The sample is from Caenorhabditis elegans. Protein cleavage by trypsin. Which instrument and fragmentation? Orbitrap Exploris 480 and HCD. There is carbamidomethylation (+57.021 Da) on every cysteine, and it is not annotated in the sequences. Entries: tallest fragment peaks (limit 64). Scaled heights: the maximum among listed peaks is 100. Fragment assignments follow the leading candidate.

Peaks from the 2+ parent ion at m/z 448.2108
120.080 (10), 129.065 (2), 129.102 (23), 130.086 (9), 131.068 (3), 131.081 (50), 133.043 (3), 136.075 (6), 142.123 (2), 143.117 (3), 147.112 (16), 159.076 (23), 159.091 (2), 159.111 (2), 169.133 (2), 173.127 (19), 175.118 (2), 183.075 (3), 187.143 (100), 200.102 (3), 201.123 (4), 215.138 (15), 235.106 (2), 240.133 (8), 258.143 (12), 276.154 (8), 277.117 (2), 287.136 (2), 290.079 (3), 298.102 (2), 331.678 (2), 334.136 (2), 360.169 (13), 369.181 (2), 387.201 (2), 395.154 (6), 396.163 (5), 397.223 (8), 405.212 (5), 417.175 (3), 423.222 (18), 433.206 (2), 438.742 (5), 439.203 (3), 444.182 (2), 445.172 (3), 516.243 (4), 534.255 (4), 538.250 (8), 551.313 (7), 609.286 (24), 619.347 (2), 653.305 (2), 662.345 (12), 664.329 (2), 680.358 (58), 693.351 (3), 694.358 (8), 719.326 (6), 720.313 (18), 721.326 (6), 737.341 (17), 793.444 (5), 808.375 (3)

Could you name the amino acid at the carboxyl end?
K, that is, lysine.

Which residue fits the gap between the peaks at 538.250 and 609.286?
That is a gap of 71.036, so it matches alanine (A) (residue mass 71.037).

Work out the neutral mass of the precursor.
894.407 Da; that is (m/z − 1.00728) times 2.

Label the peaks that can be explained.
a2 at 131.081; y5 at 609.286; y1-H2O at 129.102; b2 at 159.076; y6-NH3 at 720.313; y3 at 423.222; y6 at 737.341; y1 at 147.112; y6-H2O++ at 360.169; y2-H2O at 258.143; immonium F at 120.080; y1-NH3 at 130.086; y4 at 538.250; y2 at 276.154; y6-H2O at 719.326; y3-H2O at 405.212; p-H2O++ at 439.203; y7 at 808.375; int(AQ) at 200.102; b3 at 287.136; y6++ at 369.181; int(ADF) at 334.136; int(FE) at 277.117

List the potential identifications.
SAQADFEK - 99%

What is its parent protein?
Delta(3),Delta(2)-enoyl-CoA isomerase (ech-4, Q09603), residues 24 to 31.

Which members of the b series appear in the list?
b2 and b3.